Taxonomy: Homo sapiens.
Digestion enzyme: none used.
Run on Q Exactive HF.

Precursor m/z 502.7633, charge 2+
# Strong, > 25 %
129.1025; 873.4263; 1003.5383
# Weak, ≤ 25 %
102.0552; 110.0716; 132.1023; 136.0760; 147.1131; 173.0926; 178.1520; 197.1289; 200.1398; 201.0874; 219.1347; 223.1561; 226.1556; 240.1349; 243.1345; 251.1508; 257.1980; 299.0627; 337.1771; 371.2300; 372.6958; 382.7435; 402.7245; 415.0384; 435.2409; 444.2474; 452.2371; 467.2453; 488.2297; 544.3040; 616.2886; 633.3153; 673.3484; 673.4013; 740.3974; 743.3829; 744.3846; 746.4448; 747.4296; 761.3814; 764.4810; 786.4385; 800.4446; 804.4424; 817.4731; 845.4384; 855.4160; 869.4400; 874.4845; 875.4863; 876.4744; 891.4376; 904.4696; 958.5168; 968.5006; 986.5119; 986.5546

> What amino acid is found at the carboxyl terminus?
L/I, that is, leucine or isoleucine.

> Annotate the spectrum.
873.4263: b7
744.3846: b6
855.4160: b7-H2O
804.4424: y6
243.1345: y2-H2O
201.0874: b2
402.7245: y6++
786.4385: y6-H2O
173.0926: a2
544.3040: int MRQK
673.4013: y5
616.2886: b5
102.0552: imm E
371.2300: y3-H2O
488.2297: b4
467.2453: y7++
372.6958: b6++
132.1023: y1

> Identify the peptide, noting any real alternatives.
AEMRQKEI (very strong)

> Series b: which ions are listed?
b2, b4, b5, b6 and b7.

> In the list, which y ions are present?
y1, y5, y6 and y7.

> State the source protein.
DNA (cytosine-5)-methyltransferase 1 (DNMT1, P26358), residues 900 to 907.